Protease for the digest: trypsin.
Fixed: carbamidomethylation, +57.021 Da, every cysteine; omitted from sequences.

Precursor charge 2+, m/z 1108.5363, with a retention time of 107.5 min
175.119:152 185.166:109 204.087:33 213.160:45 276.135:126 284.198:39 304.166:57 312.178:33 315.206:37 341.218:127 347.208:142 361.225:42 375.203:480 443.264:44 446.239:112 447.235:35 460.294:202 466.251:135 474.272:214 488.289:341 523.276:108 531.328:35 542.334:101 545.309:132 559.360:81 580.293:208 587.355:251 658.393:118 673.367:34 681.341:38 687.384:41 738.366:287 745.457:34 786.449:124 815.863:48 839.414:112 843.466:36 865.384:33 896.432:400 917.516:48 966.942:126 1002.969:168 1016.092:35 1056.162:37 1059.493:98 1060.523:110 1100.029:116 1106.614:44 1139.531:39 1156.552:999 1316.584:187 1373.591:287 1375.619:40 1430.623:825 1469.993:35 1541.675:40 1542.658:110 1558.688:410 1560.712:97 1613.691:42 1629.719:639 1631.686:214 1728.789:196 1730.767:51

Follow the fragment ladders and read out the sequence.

At charge 2+, a precursor m/z of 1108.5363 gives a neutral mass of 2215.058 Da.

y series | from C-terminus | start H2O + H+ (19.018):
y1 175.119: +156.101 = R
y2 312.178: +137.059 = H
y4 466.251: +154.073 = possibly G + P
y5 523.276: +57.025 = G
y6 580.293: +57.017 = G
y7 681.341: +101.048 = T
y8 738.366: +57.025 = G
y9 839.414: +101.048 = T
y10 896.432: +57.018 = G
y11 1059.493: +163.061 = Y
y12 1156.552: +97.059 = P
y13 1316.584: +160.032 = C(+57.02)
y14 1373.591: +57.007 = G
y15 1430.623: +57.032 = G
y16 1558.688: +128.065 = Q
y17 1629.719: +71.031 = A
y18 1728.789: +99.070 = V
Last y -> MH+ (whole peptide): 487.28 = unidentified residues

Starting from a proton (1.007), the b series reads from the N-terminus:
b2 213.160: +212.153 = possibly L/I + V
b3 284.198: +71.038 = A
b4 341.218: +57.020 = G
b5 488.289: +147.071 = F
b6 587.355: +99.066 = V
b7 658.393: +71.038 = A
b8 786.449: +128.056 = Q
b9 843.466: +57.017 = G
b11 1060.523: +217.057 = possibly C(+57.02) + G

The steps fix <212.153>AGFVAQGGCPYGTGTGG<154.073>HR, where a mass stands for residues that they leave open.

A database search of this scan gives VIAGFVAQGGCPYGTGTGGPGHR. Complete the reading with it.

VI accounts for the 212.153 gap (calc. 212.152).
PG accounts for the 154.073 gap (calc. 154.074).
Whole peptide: calculated 2215.059 Da, measured 2215.058.

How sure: 99%
Fragment ions:
175.119: y(1)
185.166: a(2)
213.160: b(2)
276.135: int. AGF
284.198: b(3)
304.166: int. GFV
312.178: y(2)
341.218: b(4)
375.203: int. AGFV
446.239: int. FVAQ
460.294: a(5)
466.251: y(4)
488.289: b(5)
523.276: y(5)
559.360: a(6)
580.293: y(6)
587.355: b(6)
658.393: b(7)
681.341: y(7)
738.366: y(8)
786.449: b(8)
839.414: y(9)
843.466: b(9)
896.432: y(10)
966.942: y(20)++
1059.493: y(11)
1060.523: b(11)
1100.029: parent-NH3++
1139.531: y(12)-NH3
1156.552: y(12)
1316.584: y(13)
1373.591: y(14)
1430.623: y(15)
1541.675: y(16)-NH3
1558.688: y(16)
1629.719: y(17)
1728.789: y(18)